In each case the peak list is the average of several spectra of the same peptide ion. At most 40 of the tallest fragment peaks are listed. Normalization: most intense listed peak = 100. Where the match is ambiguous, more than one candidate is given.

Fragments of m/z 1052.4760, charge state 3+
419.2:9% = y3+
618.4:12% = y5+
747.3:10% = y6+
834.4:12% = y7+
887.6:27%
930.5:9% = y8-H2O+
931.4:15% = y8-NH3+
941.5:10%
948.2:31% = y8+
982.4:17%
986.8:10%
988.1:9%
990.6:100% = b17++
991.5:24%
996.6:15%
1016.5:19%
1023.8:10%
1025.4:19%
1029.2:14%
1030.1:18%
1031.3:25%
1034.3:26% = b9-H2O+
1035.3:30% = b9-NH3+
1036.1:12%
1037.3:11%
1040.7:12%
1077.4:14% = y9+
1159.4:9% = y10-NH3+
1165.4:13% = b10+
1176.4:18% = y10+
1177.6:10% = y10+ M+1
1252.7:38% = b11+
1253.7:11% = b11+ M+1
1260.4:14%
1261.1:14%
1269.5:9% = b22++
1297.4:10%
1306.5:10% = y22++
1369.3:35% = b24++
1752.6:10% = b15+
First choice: QDLSTSYQELSEELEQVVENSEQADER
Assignment confidence: 0.90
Close rivals: none in contention
Explained intensity: 60%
Protein: Proton-activated chloride channel (Pacc1, Q66H28)
Location: 4-30

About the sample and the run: Taxonomy: Rattus norvegicus. Fragmentation type: CID. Fragment m/z values are accurate only to about 0.5.